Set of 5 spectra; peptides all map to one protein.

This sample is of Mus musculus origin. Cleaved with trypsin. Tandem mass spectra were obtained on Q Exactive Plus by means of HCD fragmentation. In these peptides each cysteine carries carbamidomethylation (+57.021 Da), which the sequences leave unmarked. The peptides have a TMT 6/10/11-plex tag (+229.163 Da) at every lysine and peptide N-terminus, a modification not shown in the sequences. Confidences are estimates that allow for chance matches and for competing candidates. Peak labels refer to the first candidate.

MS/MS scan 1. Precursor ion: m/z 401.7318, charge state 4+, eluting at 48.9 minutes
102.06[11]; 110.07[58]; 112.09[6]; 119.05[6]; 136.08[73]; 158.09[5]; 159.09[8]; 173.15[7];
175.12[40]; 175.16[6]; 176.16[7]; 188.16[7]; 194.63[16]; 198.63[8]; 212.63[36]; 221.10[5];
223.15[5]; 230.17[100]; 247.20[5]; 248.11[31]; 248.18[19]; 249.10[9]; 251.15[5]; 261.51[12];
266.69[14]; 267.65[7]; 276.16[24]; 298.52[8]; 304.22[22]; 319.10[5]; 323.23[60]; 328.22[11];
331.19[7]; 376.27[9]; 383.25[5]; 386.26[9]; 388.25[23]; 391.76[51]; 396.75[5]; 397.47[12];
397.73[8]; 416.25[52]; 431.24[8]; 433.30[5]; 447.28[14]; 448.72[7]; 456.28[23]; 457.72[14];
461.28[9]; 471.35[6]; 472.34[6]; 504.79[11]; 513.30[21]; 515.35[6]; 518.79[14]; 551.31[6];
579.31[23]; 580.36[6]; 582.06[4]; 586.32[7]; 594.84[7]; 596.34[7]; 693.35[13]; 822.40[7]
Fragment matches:
102.06 → immonium E
110.07 → immonium H
112.09 → immonium R-NH3
136.08 → immonium Y
158.09 → y1-NH3+
159.09 → immonium W
175.12 → y1+
223.15 → HL-CO internal
230.17 → tag ion
251.15 → HL internal
261.51 → y4+++
266.69 → y2++
323.23 → y3++
383.25 → y4-NH3++
388.25 → a1+
391.76 → y4++
397.47 → p-NH3++++
397.73 → p-NH3++++ isotope
416.25 → b1+
447.28 → y5-H2O++
456.28 → y5++
471.35 → LK internal
504.79 → y6-NH3++
513.30 → y6++
515.35 → y2-NH3+
551.31 → a2+
579.31 → b2+
586.32 → y7-NH3++
594.84 → y7++
693.35 → b3+
822.40 → b4+
First choice: WYNEHLKR (confidence 99%)

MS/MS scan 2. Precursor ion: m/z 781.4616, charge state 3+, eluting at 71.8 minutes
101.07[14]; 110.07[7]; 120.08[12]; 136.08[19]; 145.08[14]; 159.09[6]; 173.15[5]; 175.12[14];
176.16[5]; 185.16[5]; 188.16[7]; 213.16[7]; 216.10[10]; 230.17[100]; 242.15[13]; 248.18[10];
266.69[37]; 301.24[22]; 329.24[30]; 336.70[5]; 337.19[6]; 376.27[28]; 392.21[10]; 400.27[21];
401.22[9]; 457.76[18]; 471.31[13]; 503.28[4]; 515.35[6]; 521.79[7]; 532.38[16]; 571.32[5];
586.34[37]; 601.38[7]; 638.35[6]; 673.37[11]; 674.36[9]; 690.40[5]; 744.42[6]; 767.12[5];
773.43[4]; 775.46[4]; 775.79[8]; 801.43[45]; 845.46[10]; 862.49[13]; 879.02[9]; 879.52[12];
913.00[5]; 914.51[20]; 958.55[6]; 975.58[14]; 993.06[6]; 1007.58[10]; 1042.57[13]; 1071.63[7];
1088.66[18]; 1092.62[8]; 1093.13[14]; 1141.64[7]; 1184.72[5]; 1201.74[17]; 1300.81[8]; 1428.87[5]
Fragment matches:
101.07 → immonium Q
185.16 → VI-CO internal
213.16 → VI internal
216.10 → SQ internal
230.17 → tag ion
242.15 → QL internal
266.69 → y2++
301.24 → a1+
329.24 → b1+
376.27 → y1+
400.27 → b2+
471.31 → b3+
515.35 → y2-NH3+
532.38 → y2+
586.34 → b4+
601.38 → y8++
673.37 → b5+
744.42 → y4-NH3+
773.43 → a6+
775.46 → p-H2O+++
775.79 → p-NH3+++
801.43 → b6+
845.46 → y5-NH3+
862.49 → y5+
879.02 → y13++
879.52 → y13++ isotope
914.51 → b7+
958.55 → y6-NH3+
975.58 → y6+
1007.58 → y16++
1042.57 → b8+
1071.63 → y7-NH3+
1088.66 → y7+
1141.64 → b9+
1184.72 → y8-NH3+
1201.74 → y8+
1300.81 → y9+
1428.87 → y10+
First choice: VAADSQLQVILITNDRK (confidence 99%)

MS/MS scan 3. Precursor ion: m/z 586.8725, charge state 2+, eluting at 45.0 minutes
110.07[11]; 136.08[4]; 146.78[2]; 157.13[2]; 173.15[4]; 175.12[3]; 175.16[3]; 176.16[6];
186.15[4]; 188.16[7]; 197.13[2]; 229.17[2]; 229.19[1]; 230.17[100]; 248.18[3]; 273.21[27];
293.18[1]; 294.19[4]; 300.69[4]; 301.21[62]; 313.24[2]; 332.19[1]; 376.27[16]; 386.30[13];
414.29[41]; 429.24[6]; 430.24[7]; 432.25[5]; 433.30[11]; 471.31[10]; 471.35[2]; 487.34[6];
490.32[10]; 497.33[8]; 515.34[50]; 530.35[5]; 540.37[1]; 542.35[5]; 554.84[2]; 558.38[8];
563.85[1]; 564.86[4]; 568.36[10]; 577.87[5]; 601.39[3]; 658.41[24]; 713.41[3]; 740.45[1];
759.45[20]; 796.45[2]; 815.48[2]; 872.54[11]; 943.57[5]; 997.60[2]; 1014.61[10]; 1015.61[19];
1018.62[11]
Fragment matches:
230.17 → tag ion
273.21 → a1+
294.19 → y4++
301.21 → b1+
376.27 → y1+
386.30 → a2+
414.29 → b2+
433.30 → y2+
487.34 → a3+
490.32 → y3+
497.33 → b3-H2O+
515.34 → b3+
568.36 → b4-H2O+
577.87 → p-H2O++
658.41 → y5+
740.45 → b6+
759.45 → y6+
872.54 → y7+
First choice: ALTAPGGK (confidence 99%)

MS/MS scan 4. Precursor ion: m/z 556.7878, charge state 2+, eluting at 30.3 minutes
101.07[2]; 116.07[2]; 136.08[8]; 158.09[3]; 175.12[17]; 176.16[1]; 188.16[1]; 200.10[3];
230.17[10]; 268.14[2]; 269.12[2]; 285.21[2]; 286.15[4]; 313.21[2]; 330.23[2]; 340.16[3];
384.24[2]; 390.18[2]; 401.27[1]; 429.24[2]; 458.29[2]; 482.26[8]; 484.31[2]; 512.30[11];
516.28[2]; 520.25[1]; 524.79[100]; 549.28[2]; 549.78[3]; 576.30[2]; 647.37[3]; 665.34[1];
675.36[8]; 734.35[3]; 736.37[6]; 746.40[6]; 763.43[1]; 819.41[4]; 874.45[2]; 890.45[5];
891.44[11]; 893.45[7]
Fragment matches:
101.07 → immonium Q
136.08 → immonium Y
158.09 → y1-NH3+
175.12 → y1+
230.17 → tag ion
286.15 → y2-NH3+
384.24 → b2-CH4SO+
512.30 → b3-CH4SO+
520.25 → y4-NH3+
524.79 → p-CH4SO++
576.30 → b3+
665.34 → y5+
675.36 → b4-CH4SO+
736.37 → y6+
746.40 → b5-CH4SO+
First choice: M(ox)AQYAQR (confidence 99%)

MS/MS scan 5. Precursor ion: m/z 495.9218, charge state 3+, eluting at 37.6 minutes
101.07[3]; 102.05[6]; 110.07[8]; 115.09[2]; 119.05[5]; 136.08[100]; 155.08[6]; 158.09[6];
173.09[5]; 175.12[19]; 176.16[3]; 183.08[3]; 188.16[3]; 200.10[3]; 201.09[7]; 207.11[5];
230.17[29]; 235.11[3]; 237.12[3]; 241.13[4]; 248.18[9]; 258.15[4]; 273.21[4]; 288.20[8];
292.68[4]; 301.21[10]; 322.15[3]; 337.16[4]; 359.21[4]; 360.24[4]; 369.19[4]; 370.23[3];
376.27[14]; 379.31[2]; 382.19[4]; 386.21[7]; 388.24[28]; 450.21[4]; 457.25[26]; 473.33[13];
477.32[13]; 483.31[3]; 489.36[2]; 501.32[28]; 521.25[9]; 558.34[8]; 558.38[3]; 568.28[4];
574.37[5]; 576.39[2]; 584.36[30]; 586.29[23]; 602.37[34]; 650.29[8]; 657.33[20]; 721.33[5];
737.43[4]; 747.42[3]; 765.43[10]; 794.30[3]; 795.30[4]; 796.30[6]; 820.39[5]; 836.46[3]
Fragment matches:
101.07 → immonium Q
102.05 → immonium E
136.08 → immonium Y
158.09 → y1-NH3+
173.09 → AE-CO internal
175.12 → y1+
183.08 → AE-H2O internal
200.10 → AQ internal
201.09 → AE internal
207.11 → YA-CO internal
230.17 → tag ion
235.11 → YA internal
258.15 → y2-CH4SO+
273.21 → a1+
301.21 → b1+
322.15 → y2+
360.24 → a2+
370.23 → b2-H2O+
386.21 → y3-CH4SO+
388.24 → b2+
450.21 → y3+
457.25 → y4-CH4SO+
473.33 → a3+
483.31 → b3-H2O+
501.32 → b3+
521.25 → y4+
574.37 → a4+
584.36 → b4-H2O+
586.29 → y5-CH4SO+
602.37 → b4+
650.29 → y5+
657.33 → y6-CH4SO+
721.33 → y6+
737.43 → a5+
747.42 → b5-H2O+
765.43 → b5+
820.39 → y7-CH4SO+
836.46 → b6+
First choice: ASLTYAEAQM(ox)R (confidence 99%)

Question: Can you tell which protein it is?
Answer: Exosome complex exonuclease RRP44 (Dis3, Q9CSH3).

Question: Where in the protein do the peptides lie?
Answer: WYNEHLKR (155-162), VAADSQLQVILITNDRK (163-179), ASLTYAEAQMR (586-596), MAQYAQR (823-829), ALTAPGGK (945-952).

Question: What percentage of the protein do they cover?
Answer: 5% of the sequence (51 out of 958 residues).